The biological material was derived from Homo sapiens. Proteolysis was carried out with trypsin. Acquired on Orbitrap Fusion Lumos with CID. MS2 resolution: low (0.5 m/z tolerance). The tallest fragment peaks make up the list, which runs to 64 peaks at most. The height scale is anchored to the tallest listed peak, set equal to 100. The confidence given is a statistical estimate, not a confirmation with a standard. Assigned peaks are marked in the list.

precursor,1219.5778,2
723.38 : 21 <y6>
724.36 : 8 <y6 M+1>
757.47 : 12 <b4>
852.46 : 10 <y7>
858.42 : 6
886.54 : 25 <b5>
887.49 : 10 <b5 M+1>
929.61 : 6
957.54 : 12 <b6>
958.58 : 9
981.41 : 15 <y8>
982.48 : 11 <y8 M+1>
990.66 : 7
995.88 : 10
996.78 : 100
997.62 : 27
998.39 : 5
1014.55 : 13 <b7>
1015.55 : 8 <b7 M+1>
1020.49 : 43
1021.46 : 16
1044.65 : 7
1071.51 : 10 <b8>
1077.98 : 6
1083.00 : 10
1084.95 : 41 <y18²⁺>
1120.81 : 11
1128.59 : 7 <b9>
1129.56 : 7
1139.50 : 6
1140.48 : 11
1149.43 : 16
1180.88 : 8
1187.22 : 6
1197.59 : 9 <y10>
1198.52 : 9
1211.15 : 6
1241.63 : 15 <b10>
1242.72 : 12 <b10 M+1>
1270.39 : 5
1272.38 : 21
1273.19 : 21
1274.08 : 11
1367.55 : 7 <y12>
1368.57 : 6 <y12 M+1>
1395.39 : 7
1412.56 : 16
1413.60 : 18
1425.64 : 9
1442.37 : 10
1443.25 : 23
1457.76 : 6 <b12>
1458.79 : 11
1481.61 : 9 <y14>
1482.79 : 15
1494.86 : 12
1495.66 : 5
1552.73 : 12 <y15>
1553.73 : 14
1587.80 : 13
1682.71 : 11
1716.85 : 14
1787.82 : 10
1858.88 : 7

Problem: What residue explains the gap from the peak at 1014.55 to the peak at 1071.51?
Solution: With a residue mass of 57.02, glycine (G) matches the gap of 56.96.

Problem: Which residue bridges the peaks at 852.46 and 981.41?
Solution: The separation is 128.95, consistent with glutamate (E) at residue mass 129.04.

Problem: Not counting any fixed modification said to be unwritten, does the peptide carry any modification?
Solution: Yes. Modification entry: acetylation on the N-terminus and a TMT 6/10/11-plex tag on K3.

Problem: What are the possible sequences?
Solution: (ac)-VEK(tmt)EEAGGGISEEEAAQYDR (very high)

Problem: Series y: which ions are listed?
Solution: y6, y7, y8, y10, y12, y14, y15 and y18.